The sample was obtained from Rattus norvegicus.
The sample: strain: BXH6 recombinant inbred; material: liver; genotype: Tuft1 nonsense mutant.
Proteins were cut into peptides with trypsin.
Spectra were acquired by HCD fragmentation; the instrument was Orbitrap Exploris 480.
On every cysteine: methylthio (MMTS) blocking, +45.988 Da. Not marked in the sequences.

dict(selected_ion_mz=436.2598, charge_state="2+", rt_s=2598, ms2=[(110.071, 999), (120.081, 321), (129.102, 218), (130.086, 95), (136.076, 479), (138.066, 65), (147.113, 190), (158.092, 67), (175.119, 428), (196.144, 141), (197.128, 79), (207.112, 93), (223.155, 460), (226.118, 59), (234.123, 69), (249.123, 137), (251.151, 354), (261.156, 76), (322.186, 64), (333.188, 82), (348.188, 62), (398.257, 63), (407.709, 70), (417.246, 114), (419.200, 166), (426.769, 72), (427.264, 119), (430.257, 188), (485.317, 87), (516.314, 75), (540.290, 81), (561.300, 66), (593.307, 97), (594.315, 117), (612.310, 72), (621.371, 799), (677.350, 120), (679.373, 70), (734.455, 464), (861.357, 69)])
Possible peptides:
1. HLSFIVR (confidence 90%)
PTMs: none | Chemical formula: C41H66N12O9 | Mass error: -2.9 ppm | Bonds covered: 3 of 6 | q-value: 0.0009 | Organism: Rattus norvegicus | Precursor neutral mass: 870.505 Da | Stretches of unproven order: S3-V6
Fragment ions:
imm. H	110.071
imm. F	120.081
y1-NH3	158.092
y1	175.119
a2	223.155
b4-H2O++	234.123
b2	251.151
parent-H2O++	427.264
y5	621.371
y6	734.455